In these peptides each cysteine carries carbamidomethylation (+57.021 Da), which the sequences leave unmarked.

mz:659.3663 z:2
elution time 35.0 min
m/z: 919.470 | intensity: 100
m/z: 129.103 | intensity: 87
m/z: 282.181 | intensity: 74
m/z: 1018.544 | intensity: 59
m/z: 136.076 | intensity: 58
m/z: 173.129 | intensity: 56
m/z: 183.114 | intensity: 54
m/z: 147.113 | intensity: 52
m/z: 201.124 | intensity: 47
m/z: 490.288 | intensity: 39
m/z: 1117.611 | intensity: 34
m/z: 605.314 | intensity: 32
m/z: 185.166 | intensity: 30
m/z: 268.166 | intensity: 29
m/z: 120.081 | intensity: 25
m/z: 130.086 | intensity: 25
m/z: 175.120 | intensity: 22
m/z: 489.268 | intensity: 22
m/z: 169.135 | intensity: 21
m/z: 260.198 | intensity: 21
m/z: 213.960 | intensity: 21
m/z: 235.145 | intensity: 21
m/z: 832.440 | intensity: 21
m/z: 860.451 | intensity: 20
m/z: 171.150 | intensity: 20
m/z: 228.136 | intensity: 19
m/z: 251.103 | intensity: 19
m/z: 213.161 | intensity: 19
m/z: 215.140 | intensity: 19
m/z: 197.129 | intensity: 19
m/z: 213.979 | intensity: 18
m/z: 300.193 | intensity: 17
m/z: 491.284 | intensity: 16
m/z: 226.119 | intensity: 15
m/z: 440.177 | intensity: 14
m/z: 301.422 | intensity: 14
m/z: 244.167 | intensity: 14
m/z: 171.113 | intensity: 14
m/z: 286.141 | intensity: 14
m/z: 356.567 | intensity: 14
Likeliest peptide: VTVVSNLN[Deamidated]TLEK
Conf.: fairly high
Mods: deamidation on N8
Formula: C57H100N14O21
Error: -0.5 ppm
Share of listed intensity explained: 61%
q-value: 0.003
Source protein: Uncharacterized protein LOC767682 (sb:cb283, Q08CQ0)
Observed mass: 1316.718 Da
Fragment annotation:
  147.11 y1
  490.29 y4
  605.31 y5
  832.44 y7
  919.47 y8
  1018.54 y9
  1117.61 y10
  201.12 b2
  300.19 b3
  129.10 y1-18
  130.09 y1-17
  183.11 b2-18
  282.18 b3-18
  173.13 a2
  197.13 internal TL-18
  215.14 internal TL
  228.14 internal NL

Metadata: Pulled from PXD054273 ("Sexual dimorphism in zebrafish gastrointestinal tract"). Taxon: Danio rerio. The sample: material: gastrointestinal tract. Protease used: trypsin. Measured on Q Exactive HF (HCD).